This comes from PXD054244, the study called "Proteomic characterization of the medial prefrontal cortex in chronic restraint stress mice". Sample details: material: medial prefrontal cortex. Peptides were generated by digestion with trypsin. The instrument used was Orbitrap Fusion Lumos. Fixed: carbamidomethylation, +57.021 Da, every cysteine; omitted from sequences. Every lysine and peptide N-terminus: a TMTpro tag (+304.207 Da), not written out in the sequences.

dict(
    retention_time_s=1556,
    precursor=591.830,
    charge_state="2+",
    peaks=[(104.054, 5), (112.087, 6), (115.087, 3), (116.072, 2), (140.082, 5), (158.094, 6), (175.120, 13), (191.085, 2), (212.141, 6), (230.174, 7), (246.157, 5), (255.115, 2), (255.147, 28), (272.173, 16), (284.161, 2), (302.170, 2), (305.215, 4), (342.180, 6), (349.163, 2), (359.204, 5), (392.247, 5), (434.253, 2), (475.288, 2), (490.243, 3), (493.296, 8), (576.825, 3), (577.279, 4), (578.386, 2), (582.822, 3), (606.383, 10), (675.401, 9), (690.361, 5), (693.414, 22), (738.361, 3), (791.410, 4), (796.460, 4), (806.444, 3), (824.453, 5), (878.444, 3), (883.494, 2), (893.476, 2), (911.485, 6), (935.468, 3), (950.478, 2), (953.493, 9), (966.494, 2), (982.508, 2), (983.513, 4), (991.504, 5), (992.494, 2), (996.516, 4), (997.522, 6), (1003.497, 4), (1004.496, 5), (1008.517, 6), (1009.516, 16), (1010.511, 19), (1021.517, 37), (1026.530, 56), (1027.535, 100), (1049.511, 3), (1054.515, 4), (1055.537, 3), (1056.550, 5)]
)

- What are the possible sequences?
  STLSMSPR
Assignment confidence: 99%

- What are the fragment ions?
  104.054 imm(M)
112.087 imm(R-NH3)
158.094 y1-NH3+
175.120 y1+
255.147 y2-NH3+
272.173 y2+
284.161 internal TLS-H2O
302.170 internal TLS
305.215 whole tag
342.180 y3-NH3+
359.204 y3+
392.247 b1+
475.288 b2-H2O+
490.243 y4+
493.296 b2+
577.279 y5+
578.386 a3+
582.822 precursor-H2O++
606.383 b3+
675.401 b4-H2O+
690.361 y6+
693.414 b4+
791.410 y7+
796.460 a5+
806.444 b5-H2O+
824.453 b5+
883.494 a6+
893.476 b6-H2O+
911.485 b6+